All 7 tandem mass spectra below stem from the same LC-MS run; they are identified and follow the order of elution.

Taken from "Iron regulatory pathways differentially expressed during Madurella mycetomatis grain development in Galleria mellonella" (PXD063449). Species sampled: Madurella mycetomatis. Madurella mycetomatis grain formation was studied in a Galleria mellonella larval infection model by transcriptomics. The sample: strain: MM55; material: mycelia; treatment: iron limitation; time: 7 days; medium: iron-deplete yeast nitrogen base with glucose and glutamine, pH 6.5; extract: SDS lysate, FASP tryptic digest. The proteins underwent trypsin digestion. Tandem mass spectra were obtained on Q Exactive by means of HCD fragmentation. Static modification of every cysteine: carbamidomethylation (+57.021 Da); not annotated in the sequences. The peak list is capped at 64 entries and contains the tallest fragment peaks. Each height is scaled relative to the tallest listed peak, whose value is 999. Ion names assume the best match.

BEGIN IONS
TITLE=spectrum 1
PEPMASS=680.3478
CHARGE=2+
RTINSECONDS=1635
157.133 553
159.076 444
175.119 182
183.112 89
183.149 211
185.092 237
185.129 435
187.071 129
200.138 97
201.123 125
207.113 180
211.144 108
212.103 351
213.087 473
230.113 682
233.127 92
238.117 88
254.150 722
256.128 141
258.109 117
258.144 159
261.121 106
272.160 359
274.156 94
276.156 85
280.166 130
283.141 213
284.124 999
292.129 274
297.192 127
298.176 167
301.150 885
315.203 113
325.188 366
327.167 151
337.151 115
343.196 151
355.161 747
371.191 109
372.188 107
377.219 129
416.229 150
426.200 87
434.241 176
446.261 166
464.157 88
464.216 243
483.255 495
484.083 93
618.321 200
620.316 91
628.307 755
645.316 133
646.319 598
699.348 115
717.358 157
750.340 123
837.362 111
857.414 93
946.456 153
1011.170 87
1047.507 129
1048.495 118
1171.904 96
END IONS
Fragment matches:
| m/z | ion |
|---|---|
| 157.133 | a(2) |
| 185.129 | b(2) |
| 187.071 | y(2)-NH3 |
| 212.103 | internal SAA-H2O |
| 230.113 | internal SAA |
| 254.150 | b(3)-H2O |
| 258.109 | internal DAA |
| 272.160 | b(3) |
| 283.141 | y(3)-H2O |
| 284.124 | y(3)-NH3 |
| 301.150 | y(3) |
| 315.203 | a(4) |
| 325.188 | b(4)-H2O |
| 327.167 | internal SAAP |
| 343.196 | b(4) |
| 355.161 | internal AAPD |
| 434.241 | internal AAKY |
| 464.216 | y(4) |
| 483.255 | internal PDAAK |
| 646.319 | y(6)-NH3 |
| 717.358 | y(7)-NH3 |
| 946.456 | y(9) |
Sequences that fit: {"ALSAAPDAAKYPNA": 0.90}

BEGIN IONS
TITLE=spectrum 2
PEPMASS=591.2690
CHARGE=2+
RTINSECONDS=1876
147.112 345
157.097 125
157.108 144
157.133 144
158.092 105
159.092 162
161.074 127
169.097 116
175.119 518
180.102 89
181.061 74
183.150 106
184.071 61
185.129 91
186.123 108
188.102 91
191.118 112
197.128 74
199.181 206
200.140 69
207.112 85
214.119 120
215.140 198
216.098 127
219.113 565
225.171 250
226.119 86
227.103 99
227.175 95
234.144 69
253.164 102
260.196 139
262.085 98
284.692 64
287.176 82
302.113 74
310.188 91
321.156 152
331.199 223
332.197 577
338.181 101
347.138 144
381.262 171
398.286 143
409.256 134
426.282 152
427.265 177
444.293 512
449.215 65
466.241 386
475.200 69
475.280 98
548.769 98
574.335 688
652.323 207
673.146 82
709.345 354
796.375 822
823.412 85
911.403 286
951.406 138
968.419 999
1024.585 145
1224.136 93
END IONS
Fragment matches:
| m/z | ion |
|---|---|
| 157.108 | y(1)-H2O |
| 158.092 | y(1)-NH3 |
| 159.092 | imm(W) |
| 175.119 | y(1) |
| 186.123 | a(3) |
| 214.119 | b(3) |
| 321.156 | y(2)-NH3 |
| 338.181 | y(2) |
| 449.215 | y(4)-NH3 |
| 466.241 | y(4) |
| 652.323 | y(5) |
| 709.345 | y(6) |
| 796.375 | y(7) |
| 911.403 | y(8) |
| 951.406 | y(9)-NH3 |
| 968.419 | y(9) |
Sequences that fit: {"GGVGDSGWGAYR": 0.99}

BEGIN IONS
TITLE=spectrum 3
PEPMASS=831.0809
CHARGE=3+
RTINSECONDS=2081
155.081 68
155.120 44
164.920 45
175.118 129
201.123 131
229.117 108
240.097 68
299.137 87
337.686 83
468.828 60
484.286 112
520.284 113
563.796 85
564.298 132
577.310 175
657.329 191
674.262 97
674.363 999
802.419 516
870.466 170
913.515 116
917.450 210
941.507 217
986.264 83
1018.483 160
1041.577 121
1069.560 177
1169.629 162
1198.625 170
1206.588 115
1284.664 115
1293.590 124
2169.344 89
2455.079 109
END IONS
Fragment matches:
| m/z | ion |
|---|---|
| 155.081 | internal PG |
| 175.118 | y(1) |
| 201.123 | a(2) |
| 229.117 | b(2) |
| 337.686 | y(6)++ |
| 484.286 | b(4) |
| 520.284 | y(4) |
| 563.796 | b(11)++ |
| 564.298 | b(11)++ isotope |
| 577.310 | y(5) |
| 657.329 | y(6)-NH3 |
| 674.363 | y(6) |
| 802.419 | y(8) |
| 870.466 | b(8) |
| 917.450 | y(9) |
| 941.507 | b(9) |
| 1018.483 | y(10) |
| 1069.560 | b(10) |
| 1206.588 | y(12) |
| 1284.664 | b(13) |
| 1293.590 | y(13) |
Sequences that fit: {"DLVRPTSTAQGASSTTDGAPGPTFR with an M+1 precursor": 0.99}

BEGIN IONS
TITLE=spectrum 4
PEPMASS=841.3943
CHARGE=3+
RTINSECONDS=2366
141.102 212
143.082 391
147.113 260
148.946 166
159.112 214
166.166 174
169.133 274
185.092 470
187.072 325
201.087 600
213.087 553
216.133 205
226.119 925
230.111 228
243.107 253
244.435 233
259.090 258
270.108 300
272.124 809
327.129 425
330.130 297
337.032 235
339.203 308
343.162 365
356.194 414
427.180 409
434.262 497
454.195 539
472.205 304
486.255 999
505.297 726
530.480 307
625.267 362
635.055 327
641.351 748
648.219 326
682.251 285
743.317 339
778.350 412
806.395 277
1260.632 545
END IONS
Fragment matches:
| m/z | ion |
|---|---|
| 143.082 | b(2) |
| 147.113 | y(1) |
| 216.133 | y(2)-H2O |
| 272.124 | b(3) |
| 327.129 | internal PDN |
| 330.130 | internal AEE |
| 343.162 | internal EAAA |
| 434.262 | y(4) |
| 454.195 | b(5)-H2O |
| 472.205 | b(5) |
| 505.297 | y(5) |
| 743.317 | b(8) |
| 1260.632 | y(13) |
Sequences that fit: {"AAEEAAAEGETTEPDNSSAAIASLSK with an M+2 precursor": 0.90}

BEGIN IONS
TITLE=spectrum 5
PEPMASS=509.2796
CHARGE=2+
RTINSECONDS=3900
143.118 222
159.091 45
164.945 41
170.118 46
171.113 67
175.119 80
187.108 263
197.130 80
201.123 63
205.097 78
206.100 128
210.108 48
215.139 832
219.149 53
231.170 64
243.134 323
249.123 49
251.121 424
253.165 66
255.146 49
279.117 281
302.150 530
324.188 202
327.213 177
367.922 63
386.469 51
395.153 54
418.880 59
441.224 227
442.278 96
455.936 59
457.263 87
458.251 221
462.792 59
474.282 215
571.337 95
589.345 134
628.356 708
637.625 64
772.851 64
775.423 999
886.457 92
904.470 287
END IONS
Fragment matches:
| m/z | ion |
|---|---|
| 143.118 | internal GI-CO |
| 159.091 | imm(W) |
| 171.113 | internal GI |
| 205.097 | y(1) |
| 215.139 | a(2) |
| 243.134 | b(2) |
| 302.150 | y(2) |
| 327.213 | internal GIR |
| 441.224 | y(3)-NH3 |
| 458.251 | y(3) |
| 474.282 | internal FGIR |
| 571.337 | y(4) |
| 628.356 | y(5) |
| 775.423 | y(6) |
| 886.457 | y(7)-H2O |
| 904.470 | y(7) |
Sequences that fit: {"LEFGIRPW": 0.99}

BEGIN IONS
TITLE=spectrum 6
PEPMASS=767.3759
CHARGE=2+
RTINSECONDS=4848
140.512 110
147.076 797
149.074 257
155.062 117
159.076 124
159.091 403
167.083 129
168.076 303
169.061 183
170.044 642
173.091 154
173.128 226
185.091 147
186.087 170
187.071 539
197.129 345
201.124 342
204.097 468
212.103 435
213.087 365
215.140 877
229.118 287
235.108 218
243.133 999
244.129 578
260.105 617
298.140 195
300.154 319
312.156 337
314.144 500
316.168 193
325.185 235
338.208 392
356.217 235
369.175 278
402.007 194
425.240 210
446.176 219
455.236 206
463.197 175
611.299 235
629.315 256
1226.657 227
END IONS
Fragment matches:
| m/z | ion |
|---|---|
| 147.076 | y(1) |
| 186.087 | y(2)-H2O |
| 187.071 | y(2)-NH3 |
| 204.097 | y(2) |
| 215.140 | a(2) |
| 243.133 | b(2) |
| 300.154 | internal IAD |
| 314.144 | y(3)-H2O |
| 338.208 | b(3)-H2O |
| 356.217 | b(3) |
| 463.197 | y(4) |
| 611.299 | b(6)-H2O |
| 629.315 | b(6) |
Sequences that fit: {"EIIADSIETVMQGQ": 0.90}

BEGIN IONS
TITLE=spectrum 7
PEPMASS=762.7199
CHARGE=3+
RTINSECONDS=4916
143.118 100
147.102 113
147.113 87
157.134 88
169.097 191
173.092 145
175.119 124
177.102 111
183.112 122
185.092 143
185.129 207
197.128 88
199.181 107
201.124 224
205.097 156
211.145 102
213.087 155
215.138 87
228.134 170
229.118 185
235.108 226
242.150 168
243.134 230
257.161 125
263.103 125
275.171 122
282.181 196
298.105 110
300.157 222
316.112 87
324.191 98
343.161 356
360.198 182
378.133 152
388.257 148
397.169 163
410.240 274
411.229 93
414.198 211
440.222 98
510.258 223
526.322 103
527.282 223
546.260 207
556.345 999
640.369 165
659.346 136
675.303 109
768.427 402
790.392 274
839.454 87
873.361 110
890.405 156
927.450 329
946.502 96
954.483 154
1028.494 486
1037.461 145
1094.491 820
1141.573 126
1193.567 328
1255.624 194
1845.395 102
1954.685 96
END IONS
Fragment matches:
| m/z | ion |
|---|---|
| 147.113 | y(1) |
| 228.134 | b(2) |
| 257.161 | y(2)-H2O |
| 275.171 | y(2) |
| 282.181 | internal PAL |
| 298.105 | internal EAD-H2O |
| 300.157 | internal DLA |
| 316.112 | internal EAD |
| 343.161 | b(3) |
| 378.133 | internal DFD |
| 388.257 | y(3) |
| 410.240 | internal PALQ |
| 411.229 | y(8)-H2O++ |
| 414.198 | internal NDLA |
| 510.258 | b(5)-NH3 |
| 527.282 | b(5) |
| 556.345 | y(5) |
| 640.369 | b(6) |
| 768.427 | y(7) |
| 839.454 | y(8) |
| 954.483 | y(9) |
Sequences that fit: {"LNDLALIEADFDDAPDPALQK with an M+2 precursor": 0.98}